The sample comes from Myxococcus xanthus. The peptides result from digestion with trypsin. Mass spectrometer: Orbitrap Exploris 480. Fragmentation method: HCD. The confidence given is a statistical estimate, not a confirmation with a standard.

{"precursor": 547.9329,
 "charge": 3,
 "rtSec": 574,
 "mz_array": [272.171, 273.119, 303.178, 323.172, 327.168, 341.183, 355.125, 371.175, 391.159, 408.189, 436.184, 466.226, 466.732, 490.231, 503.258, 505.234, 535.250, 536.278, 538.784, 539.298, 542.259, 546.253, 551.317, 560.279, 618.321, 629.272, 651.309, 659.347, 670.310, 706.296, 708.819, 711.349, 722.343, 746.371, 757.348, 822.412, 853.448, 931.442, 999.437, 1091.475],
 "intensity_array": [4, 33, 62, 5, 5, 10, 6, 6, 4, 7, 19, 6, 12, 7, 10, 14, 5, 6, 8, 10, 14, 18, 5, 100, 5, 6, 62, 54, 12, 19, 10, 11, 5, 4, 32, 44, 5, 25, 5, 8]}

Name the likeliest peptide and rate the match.
KPDPIC[Carbamidomethyl]PKC[Carbamidomethyl]GADQR [99%]

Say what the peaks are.
303.18 y2, 323.17 b3-H2O, 341.18 b3, 371.18 internal PIC[Carbamidomethyl], 466.23 y8^2, 505.23 y13^3, 542.26 prec-NH3^3, 551.32 b5, 629.27 internal PKC[Carbamidomethyl]GAD, 651.31 y11^2, 670.31 b12^2, 706.30 y6, 708.82 y12^2, 711.35 b6, 757.35 y13^2, 931.44 y8, 1091.48 y9